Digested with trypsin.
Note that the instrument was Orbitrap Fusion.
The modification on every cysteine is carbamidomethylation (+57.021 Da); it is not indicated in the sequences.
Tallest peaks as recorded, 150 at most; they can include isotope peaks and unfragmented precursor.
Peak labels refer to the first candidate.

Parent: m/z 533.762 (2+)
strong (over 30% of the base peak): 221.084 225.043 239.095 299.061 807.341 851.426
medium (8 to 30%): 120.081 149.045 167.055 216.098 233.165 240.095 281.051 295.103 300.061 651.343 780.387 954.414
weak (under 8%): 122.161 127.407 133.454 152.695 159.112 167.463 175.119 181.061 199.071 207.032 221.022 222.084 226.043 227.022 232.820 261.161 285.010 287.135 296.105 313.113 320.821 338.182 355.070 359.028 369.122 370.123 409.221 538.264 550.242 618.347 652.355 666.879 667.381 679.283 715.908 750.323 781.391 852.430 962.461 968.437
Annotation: 175.119 y1 +R, 338.182 y2 +Y, 409.221 y3 +A, 538.264 y4 +E, 651.343 y5 +I, 780.387 y6 +E, 851.426 y7 +A, 216.098 b2 +SQ, 287.135 b3 +A, 962.461 y8-NH3, 199.071 b2-NH3, 781.391 y6 M+1, 852.430 y7 M+1
Best hit: SQAEIEAYR
Confidence: firm, 99%
Calculated mass: 1065.5091 Da; Cleavages seen: 7 of 8; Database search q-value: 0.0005